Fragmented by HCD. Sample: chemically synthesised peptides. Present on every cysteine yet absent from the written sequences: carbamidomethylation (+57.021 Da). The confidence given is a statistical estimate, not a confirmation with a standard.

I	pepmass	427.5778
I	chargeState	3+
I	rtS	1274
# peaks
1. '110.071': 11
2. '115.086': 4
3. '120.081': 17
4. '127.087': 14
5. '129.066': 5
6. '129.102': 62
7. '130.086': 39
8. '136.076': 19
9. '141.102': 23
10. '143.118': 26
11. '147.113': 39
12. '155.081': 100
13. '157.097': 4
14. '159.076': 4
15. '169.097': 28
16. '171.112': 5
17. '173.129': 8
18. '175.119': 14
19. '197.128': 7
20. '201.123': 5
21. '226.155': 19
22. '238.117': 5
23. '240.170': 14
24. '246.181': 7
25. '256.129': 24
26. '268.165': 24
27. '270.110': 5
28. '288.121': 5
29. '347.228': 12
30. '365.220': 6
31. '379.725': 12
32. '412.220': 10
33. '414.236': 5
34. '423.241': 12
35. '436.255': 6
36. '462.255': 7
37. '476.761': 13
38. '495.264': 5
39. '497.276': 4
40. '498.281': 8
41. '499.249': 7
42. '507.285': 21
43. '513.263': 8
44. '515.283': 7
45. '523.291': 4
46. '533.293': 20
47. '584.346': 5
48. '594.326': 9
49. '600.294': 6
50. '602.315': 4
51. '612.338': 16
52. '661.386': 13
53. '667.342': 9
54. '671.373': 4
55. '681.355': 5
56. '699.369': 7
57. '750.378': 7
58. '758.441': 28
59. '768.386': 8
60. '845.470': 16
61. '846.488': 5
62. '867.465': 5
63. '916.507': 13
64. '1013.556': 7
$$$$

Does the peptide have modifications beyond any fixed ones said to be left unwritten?
No, there is none to report.

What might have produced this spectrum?
PGIPASPKADTVK
Confidence: almost certain, 99%
Lower-ranked matches: -

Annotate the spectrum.
- a2+, 127.087
- y1-H2O+, 129.102
- y1-NH3+, 130.086
- int(PA-CO), 141.102
- int(GI-CO), 143.118
- y1+, 147.113
- b2+, 155.081
- int(AS), 159.076
- int(PA), 169.097
- int(GI), 171.112
- int(TV-CO), 173.129
- int(TV), 201.123
- int(PK), 226.155
- int(PAS-H2O), 238.117
- a3+, 240.170
- y2+, 246.181
- int(PAS), 256.129
- b3+, 268.165
- int(ADT-H2O), 270.110
- int(ADT), 288.121
- y3+, 347.228
- b4+, 365.220
- y7++, 379.725
- int(PKAD), 412.220
- y8-H2O++, 414.236
- y8++, 423.241
- b5+, 436.255
- y4+, 462.255
- y10-H2O++, 498.281
- y10++, 507.285
- int(PKADT), 513.263
- y5-H2O+, 515.283
- b6+, 523.291
- y5+, 533.293
- int(PKADTV), 612.338
- y6+, 661.386
- y7+, 758.441
- y8+, 845.470
- y9+, 916.507
- y10+, 1013.556

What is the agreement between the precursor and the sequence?
Error in ppm: -1.6 (calculated m/z 427.5785).

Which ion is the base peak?
That's b2+ at m/z 155.081, in other words the first 2 residues (PG), charge 1+.

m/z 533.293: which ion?
The peak at m/z 533.293 belongs to y5+, i.e. the last 5 residues (ADTVK), charge 1+.

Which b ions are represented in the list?
b2, b3, b4, b5 and b6.